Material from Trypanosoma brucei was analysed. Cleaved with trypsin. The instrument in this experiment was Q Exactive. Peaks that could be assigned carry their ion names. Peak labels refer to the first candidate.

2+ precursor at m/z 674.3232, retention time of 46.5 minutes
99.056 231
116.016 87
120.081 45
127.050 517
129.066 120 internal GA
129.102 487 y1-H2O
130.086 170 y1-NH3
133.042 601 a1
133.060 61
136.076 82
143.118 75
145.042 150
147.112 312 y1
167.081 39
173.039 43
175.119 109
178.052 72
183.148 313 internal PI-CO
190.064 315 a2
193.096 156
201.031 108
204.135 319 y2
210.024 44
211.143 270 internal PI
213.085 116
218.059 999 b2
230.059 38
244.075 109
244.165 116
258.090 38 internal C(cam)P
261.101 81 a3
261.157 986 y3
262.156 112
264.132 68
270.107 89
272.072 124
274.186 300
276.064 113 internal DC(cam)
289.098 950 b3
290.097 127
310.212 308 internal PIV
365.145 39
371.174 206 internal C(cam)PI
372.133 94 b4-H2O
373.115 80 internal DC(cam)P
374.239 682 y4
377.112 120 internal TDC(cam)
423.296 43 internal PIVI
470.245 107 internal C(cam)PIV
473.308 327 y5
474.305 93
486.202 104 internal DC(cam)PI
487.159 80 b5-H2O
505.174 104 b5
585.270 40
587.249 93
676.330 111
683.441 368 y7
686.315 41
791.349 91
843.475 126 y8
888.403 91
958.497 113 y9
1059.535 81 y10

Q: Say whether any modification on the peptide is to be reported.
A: Yes, the peptide has carbamidomethylation on C1 and carbamidomethylation on C6.

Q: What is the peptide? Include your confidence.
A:
1. C(cam)GATDC(cam)PIVIGGK (confident)

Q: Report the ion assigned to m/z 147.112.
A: m/z 147.112 = y1; the last residue (K), charge 1+.

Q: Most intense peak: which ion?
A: m/z 218.059 is identified as b2, representing the first 2 residues (CG), charge 1+.